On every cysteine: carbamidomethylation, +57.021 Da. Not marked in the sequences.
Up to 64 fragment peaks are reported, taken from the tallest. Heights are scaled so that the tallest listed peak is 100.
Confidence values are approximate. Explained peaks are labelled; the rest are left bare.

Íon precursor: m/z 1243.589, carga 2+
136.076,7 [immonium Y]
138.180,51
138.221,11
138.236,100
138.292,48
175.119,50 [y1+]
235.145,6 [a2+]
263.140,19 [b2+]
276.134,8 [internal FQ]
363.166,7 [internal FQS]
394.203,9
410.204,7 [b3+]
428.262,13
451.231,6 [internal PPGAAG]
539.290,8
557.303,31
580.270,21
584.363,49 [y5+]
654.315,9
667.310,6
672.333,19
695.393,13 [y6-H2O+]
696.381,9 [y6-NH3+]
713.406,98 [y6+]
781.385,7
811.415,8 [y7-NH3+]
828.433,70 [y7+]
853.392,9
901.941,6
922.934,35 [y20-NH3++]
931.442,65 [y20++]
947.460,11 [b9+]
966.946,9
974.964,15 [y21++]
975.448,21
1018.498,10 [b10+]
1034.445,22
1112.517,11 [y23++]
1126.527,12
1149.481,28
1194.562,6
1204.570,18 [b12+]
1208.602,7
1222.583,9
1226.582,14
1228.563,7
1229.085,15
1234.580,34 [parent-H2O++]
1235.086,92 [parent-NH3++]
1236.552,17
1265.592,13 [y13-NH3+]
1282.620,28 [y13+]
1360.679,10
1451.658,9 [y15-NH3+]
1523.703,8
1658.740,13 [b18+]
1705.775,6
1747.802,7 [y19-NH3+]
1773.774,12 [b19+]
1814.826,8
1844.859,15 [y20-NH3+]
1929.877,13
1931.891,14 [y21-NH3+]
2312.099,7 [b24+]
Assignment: VYFQSPPGAAGEGPGGADDEGPVRR, 0.90
Mods: none
Matched intensity: 58%
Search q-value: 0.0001
Taxon: Homo sapiens
Observed mass: 2485.163 Da
Residues whose order the peaks leave open: V1-Y2, P6-A9, G11-E12, G13-D18, G21-R24

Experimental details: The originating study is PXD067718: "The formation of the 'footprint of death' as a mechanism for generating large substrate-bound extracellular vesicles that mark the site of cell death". The sample under study is from Homo sapiens. Sample conditions: strain: A431; treatment: BH3-mimetic cocktail (ABT-737 plus S63845); dose: 2.5 µM ABT-737, 0.5 µM S63845. The sample was digested using trypsin. Acquisition: HCD on Orbitrap Eclipse.